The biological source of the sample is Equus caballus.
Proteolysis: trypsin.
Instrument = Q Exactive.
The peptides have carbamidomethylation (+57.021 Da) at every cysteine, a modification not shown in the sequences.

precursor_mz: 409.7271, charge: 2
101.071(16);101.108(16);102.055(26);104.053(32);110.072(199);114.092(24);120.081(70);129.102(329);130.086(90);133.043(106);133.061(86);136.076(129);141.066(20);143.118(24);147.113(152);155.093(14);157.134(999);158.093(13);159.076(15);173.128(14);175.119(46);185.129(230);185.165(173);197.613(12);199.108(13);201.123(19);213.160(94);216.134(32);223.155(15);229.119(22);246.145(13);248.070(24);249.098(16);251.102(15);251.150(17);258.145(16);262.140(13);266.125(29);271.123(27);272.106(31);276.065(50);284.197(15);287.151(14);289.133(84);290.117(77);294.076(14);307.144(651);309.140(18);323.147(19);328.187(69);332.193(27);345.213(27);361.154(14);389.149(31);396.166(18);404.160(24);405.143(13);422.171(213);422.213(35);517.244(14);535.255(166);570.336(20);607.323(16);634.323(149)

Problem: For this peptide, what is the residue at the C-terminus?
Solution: K, that is, lysine.

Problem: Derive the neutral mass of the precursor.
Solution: By the relation M = (m/z − 1.00728) × 2, M is 817.440 Da.

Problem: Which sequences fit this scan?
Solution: AIVLDCK
Match confidence: 0.99

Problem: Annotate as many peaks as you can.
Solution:
a2: 157.134
y2: 307.144
y1-H2O: 129.102
b2: 185.129
y3: 422.171
internal IV-CO: 185.165
y4: 535.255
y1: 147.113
y5: 634.323
imm C(cam): 133.043
internal IV: 213.160
y1-NH3: 130.086
y2-H2O: 289.133
y2-NH3: 290.117
internal VLD: 328.187
internal DC: 276.065
internal LDC: 389.149
y3-H2O: 404.160
internal DC-CO: 248.070
internal LD: 229.119
internal LD-CO: 201.123
imm K: 101.108
b3: 284.197
y4-H2O: 517.244
y3-NH3: 405.143

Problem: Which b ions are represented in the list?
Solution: b2 and b3.

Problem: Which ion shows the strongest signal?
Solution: Ion: a2. m/z: 157.134. Corresponds to the first 2 residues (AI), charge 1+, minus CO.

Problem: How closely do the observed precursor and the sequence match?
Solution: Using the theoretical m/z of 409.7257, one obtains an error of +3.5 ppm.